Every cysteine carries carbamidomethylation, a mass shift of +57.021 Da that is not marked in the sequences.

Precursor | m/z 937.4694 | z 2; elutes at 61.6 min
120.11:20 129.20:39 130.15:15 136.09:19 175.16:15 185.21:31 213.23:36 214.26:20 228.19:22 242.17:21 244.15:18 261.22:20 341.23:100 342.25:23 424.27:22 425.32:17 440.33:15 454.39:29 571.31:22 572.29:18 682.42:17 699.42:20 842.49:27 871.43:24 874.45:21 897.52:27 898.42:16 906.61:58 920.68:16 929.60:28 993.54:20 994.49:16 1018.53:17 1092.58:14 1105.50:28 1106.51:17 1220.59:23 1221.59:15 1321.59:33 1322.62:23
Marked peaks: b3 = 341.23 | y1-H2O = 129.20 | b2 = 213.23 | y11 = 1321.59 | a2 = 185.21 | b4 = 454.39 | y9 = 1105.50 | y7 = 871.43 | y11 M+1 = 1322.62 | y10 = 1220.59 | y3 = 424.27 | y4 = 571.31 | y5 = 699.42 | y2 = 261.22 | F immonium = 120.11 | Y immonium = 136.09 | y2-NH3 = 244.15 | y9 M+1 = 1106.51 | y5-NH3 = 682.42 | y8 = 1018.53 | y10 M+1 = 1221.59
Candidates, best first: {"IVQLVTDSFGDQFYNK": "99%"}
Chemical formula: C86H128N20O27
Theoretical neutral mass: 1872.9258 Da
Error: -0.8 ppm
Bonds covered: 12 of 15
Source protein: ATP-dependent DNA helicase II subunit 2 (A0A913X188)
Organism: Exaiptasia diaphana
Observed mass: 1872.924 Da

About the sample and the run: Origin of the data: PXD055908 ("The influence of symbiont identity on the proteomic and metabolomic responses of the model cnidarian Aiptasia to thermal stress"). Organism: Exaiptasia diaphana. Enzyme used for proteolysis: trypsin. The peptide ions were fragmented by HCD; the mass spectrometer was Orbitrap Fusion Lumos. Low-resolution MS/MS; allow 0.5 m/z on fragment masses.